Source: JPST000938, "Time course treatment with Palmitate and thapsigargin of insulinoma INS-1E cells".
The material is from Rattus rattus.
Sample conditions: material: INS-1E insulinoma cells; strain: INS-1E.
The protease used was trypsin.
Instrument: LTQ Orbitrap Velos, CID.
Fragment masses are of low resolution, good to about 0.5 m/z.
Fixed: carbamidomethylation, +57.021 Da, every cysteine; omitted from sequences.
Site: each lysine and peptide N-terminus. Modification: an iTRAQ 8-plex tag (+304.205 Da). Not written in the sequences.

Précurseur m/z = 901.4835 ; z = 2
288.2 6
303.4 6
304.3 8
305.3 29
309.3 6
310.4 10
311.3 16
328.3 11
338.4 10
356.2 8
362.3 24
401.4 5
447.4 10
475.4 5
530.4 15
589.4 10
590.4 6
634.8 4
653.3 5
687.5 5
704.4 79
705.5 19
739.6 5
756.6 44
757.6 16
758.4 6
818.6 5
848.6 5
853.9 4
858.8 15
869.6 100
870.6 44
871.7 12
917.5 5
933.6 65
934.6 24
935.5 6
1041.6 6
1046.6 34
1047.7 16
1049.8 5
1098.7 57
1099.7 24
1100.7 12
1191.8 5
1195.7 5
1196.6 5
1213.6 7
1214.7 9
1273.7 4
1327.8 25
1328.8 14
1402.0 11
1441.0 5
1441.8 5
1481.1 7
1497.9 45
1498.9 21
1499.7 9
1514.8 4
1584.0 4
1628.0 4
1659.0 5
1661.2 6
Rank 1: GINDGGDLPEELLR
Match confidence: firm, 99%
Also possible: none
PTMs: only the fixed ones
Precursor error: +0.0 ppm
Backbone bonds with an ion: 12 of 13
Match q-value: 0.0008
Neutral mass: 1800.952 Da
Peak assignments: 288.2 is y2 | 362.3 is b1 | 401.4 is y3 | 447.4 is a2 | 475.4 is b2 | 530.4 is y4 | 589.4 is b3 | 687.5 is b4-17 | 704.4 is b4 | 705.5 is b4 iso1 | 756.6 is y6 | 757.6 is y6 iso1 | 818.6 is b6 | 869.6 is y7 | 870.6 is y7 iso1 | 933.6 is b7 | 934.6 is b7 iso1 | 1041.6 is y9 | 1046.6 is b8 | 1047.7 is b8 iso1 | 1098.7 is y10 | 1099.7 is y10 iso1 | 1195.7 is y11-18 | 1196.6 is y11-17 | 1213.6 is y11 | 1327.8 is y12 | 1328.8 is y12 iso1 | 1497.9 is b12-17 | 1498.9 is b12-17 iso1 | 1514.8 is b12 | 1628.0 is b13